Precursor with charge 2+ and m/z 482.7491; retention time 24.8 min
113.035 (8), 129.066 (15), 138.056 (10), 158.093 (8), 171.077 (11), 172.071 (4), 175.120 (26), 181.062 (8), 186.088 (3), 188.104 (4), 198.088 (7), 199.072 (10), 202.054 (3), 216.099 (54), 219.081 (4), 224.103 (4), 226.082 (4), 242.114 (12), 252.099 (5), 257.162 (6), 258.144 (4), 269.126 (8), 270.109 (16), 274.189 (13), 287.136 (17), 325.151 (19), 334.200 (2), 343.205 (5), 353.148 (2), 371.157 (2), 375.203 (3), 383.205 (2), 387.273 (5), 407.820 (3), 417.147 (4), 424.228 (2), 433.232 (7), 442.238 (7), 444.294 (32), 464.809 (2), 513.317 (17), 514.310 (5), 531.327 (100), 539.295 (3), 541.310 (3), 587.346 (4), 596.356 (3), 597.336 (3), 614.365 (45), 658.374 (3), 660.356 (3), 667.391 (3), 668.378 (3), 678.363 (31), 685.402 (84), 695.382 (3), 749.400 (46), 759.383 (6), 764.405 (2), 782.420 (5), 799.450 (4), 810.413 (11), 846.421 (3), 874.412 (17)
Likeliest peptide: TNAM(ox)SGLVR (99%)
Modifications: oxidation on M4 | Formula: C38H69N13O14S | Matched intensity: 73% | From protein: Phakinin (BFSP2, Q13515) | Residues: 44-52 | Taxon: Homo sapiens | Observed mass: 963.484 Da | Order taken from the database: T1-N2
Ions assigned:
113.035 8 unknown
129.066 15 unknown
138.056 10 unknown
158.093 8 y(1)-NH3
171.077 11 unknown
172.071 4 unknown
175.120 26 y(1)
181.062 8 unknown
186.088 3 internal NA
188.104 4 a(2)
198.088 7 b(2)-H2O
199.072 10 b(2)-NH3
202.054 3 unknown
216.099 54 b(2)
219.081 4 internal AM(ox)
224.103 4 unknown
226.082 4 unknown
242.114 12 unknown
252.099 5 unknown
257.162 6 y(2)-NH3
258.144 4 internal SGL
269.126 8 b(3)-H2O
270.109 16 b(3)-NH3
274.189 13 y(2)
287.136 17 b(3)
325.151 19 unknown
334.200 2 unknown
343.205 5 y(7)-CH4SO^2+
353.148 2 unknown
371.157 2 unknown
375.203 3 y(7)^2+
383.205 2 unknown
387.273 5 y(3)
407.820 3 unknown
417.147 4 b(4)-NH3
424.228 2 unknown
433.232 7 unknown
442.238 7 unknown
444.294 32 y(4)
464.809 2 unknown
513.317 17 y(5)-H2O
514.310 5 unknown
531.327 100 y(5)
539.295 3 unknown
541.310 3 unknown
587.346 4 unknown
596.356 3 unknown
597.336 3 unknown
614.365 45 y(6)-CH4SO
658.374 3 unknown
660.356 3 y(6)-H2O
667.391 3 unknown
668.378 3 unknown
678.363 31 y(6)
685.402 84 y(7)-CH4SO
695.382 3 unknown
749.400 46 y(7)
759.383 6 unknown
764.405 2 unknown
782.420 5 unknown
799.450 4 y(8)-CH4SO
810.413 11 unknown
846.421 3 y(8)-NH3
874.412 17 unknown

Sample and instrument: Sample origin: Homo sapiens. Peptides were generated by digestion with trypsin. Fragmented by HCD.